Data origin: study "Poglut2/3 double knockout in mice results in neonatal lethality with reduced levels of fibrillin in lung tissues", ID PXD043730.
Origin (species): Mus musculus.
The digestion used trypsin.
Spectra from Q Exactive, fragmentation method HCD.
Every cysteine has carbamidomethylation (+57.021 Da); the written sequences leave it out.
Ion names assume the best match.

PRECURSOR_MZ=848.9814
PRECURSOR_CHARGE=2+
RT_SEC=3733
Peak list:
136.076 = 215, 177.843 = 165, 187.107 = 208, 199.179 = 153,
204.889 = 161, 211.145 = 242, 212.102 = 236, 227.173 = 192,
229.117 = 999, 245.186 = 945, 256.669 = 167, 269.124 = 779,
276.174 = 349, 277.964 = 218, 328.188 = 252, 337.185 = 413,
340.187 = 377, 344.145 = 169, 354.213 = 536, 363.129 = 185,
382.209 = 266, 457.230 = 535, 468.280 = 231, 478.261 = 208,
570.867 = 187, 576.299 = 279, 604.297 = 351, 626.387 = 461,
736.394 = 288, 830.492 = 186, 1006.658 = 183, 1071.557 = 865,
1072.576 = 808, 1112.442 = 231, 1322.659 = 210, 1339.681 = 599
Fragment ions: int. PL (211.145) | int. PN (212.102) | y2-H2O (227.173) | b2 (229.117) | y2 (245.186) | int. PNG (269.124) | b3 (328.188) | int. PLE (340.187) | int. DVE (344.145) | int. PNGI (382.209) | b4 (457.230) | int. KPLE (468.280) | b10-NH3++ (576.299) | b5 (604.297) | y6 (626.387) | b9 (1071.557) | b12-NH3 (1322.659) | b12 (1339.681)
Plausible peptides:
#1 LDVEFKPLEPNGILL 99%
Modified residues: none; Elemental formula: C80H129N17O23; Share of listed intensity explained: 62%; Cleavages seen: 7 of 14; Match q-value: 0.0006; Protein: Basement membrane-specific heparan sulfate proteoglycan core protein (Hspg2, Q05793); Residues: 3270-3284; Taxon: Mus musculus; Observed mass: 1695.948 Da; Termini: one end was not made by the enzyme; Residues the ladder does not order: L1-D2, K6-E9, P10-G12